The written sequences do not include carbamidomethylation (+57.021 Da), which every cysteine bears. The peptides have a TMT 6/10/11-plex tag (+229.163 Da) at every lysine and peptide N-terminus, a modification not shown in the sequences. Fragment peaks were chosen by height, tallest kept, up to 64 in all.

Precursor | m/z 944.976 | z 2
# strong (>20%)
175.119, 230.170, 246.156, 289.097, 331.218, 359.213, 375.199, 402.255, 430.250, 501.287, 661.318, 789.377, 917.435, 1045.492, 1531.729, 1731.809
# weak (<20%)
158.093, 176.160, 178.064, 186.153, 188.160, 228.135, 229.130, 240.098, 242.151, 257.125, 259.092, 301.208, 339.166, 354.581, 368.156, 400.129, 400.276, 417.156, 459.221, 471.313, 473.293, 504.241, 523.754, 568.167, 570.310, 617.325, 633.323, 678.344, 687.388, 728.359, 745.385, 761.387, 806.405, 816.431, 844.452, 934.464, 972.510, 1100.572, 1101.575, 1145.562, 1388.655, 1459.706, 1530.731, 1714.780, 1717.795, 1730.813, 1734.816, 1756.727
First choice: EAACQQQVQIEEAR
Confidence: secure, 99%
Calculated monoisotopic mass: 1887.9312 Da; Explained intensity: 74%; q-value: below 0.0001; Protein: Agrin (Agrn, A2ASQ1); Protein positions: 542-555; Species: Mus musculus; Precursor neutral mass: 1887.937 Da
Marked peaks: y1 at 175.119, y2 at 246.156, y3 at 375.199, y4 at 504.241, y5 at 617.325, y6 at 745.385, y7 at 844.452, y8 at 972.510, y9 at 1100.572, y11 at 1388.655, y12 at 1459.706, y13 at 1530.731, b1 at 359.213, b2 at 430.250, b3 at 501.287, b4 at 661.318, b5 at 789.377, b6 at 917.435, b7 at 1045.492, y1-NH3 at 158.093, y2-NH3 at 229.130, y6-NH3 at 728.359, a1 at 331.218, a2 at 402.255, a3 at 473.293, a4 at 633.323, a5 at 761.387, int QV at 228.135, int QI at 242.151, int QQ at 257.125, int EE at 259.092, int CQ at 289.097, int CQQ at 417.156, intact tag at 230.170, y13 M+1 at 1531.729

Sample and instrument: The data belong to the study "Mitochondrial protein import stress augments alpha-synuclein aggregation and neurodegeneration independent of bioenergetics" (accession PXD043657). The specimen is from Mus musculus. Sample conditions: material: spinal cord, Triton X-100 insoluble fraction; extract: 0.5% Triton X-100 insoluble fraction. The digest was prepared with trypsin. Instrument | Orbitrap Fusion Lumos.